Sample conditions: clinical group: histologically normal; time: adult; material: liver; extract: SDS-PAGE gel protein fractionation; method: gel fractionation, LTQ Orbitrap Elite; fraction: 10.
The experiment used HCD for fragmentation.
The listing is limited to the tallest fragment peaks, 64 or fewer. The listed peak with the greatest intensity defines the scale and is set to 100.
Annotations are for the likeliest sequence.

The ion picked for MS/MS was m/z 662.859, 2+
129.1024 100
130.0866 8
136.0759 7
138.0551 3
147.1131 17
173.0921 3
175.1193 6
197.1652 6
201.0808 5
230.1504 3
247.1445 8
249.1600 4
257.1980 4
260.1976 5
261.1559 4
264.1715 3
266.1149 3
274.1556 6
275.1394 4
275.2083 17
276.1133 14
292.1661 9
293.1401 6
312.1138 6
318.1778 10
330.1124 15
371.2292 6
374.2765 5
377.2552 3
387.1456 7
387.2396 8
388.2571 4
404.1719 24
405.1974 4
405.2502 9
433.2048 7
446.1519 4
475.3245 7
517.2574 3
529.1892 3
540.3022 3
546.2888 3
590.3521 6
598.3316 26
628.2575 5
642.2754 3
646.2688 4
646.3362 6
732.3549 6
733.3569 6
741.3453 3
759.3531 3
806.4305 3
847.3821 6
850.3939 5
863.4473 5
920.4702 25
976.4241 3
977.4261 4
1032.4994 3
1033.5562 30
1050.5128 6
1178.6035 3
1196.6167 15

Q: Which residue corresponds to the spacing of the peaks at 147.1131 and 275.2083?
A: Observed difference: 128.0952. Matching residue: lysine (K). Residue mass: 128.0950.

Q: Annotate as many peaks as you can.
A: 129.1024 y1-H2O+ | 130.0866 y1-NH3+ | 136.0759 imm. Y | 147.1131 y1+ | 257.1980 y2-H2O+ | 264.1715 a2+ | 274.1556 b2-H2O+ | 275.1394 b2-NH3+ | 275.2083 y2+ | 292.1661 b2+ | 374.2765 y3+ | 377.2552 a3+ | 387.2396 b3-H2O+ | 405.2502 b3+ | 475.3245 y4+ | 590.3521 y5+ | 806.4305 y7+ | 850.3939 b8+ | 863.4473 y8+ | 920.4702 y9+ | 1032.4994 b10-H2O+ | 1033.5562 y10+ | 1050.5128 b10+ | 1178.6035 b11+ | 1196.6167 y11+

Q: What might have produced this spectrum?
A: KYLGGTDDTVKK
How sure: firm, 99%
Alternatives: nothing close